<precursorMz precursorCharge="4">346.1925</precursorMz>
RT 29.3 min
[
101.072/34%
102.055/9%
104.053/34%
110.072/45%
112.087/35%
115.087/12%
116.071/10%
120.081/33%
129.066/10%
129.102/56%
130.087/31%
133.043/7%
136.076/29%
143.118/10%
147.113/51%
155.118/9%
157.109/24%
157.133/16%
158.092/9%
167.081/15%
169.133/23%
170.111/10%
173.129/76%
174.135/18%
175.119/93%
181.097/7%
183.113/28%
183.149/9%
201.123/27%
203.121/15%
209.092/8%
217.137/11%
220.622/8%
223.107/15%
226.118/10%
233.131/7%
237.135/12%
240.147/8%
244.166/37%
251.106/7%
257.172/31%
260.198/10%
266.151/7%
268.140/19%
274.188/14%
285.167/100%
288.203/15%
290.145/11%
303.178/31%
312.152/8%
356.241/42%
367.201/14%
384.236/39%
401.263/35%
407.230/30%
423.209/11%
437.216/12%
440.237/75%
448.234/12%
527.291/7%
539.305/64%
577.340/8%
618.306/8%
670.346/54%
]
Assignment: RQVQSLMVHQR
Posterior probability: 0.99
Modifications: none | Elemental formula: C57H100N22O16S | Theoretical neutral mass: 1380.7408 Da | Precursor error: +0.0 ppm | Share of listed intensity explained: 57% | Backbone bonds with an ion: 7 of 10 | Taxon: Homo sapiens | Observed mass: 1380.741 Da
Peak annotations: 101.072 = imm. Q; 104.053 = imm. M; 110.072 = imm. H; 112.087 = imm. R-NH3; 157.109 = y(1)-H2O; 158.092 = y(1)-NH3; 173.129 = internal SL-CO; 175.119 = y(1); 183.113 = internal SL-H2O; 201.123 = internal SL; 220.622 = y(3)++; 237.135 = internal VH; 257.172 = a(2); 268.140 = b(2)-NH3; 285.167 = b(2); 303.178 = y(2); 356.241 = a(3); 384.236 = b(3); 423.209 = y(3)-NH3; 440.237 = y(3); 539.305 = y(4); 670.346 = y(5)

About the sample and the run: Sample from Homo sapiens. Sample conditions: material: cell line; strain: OVSAHO. The proteins were cleaved with trypsin. Fragmentation method: HCD.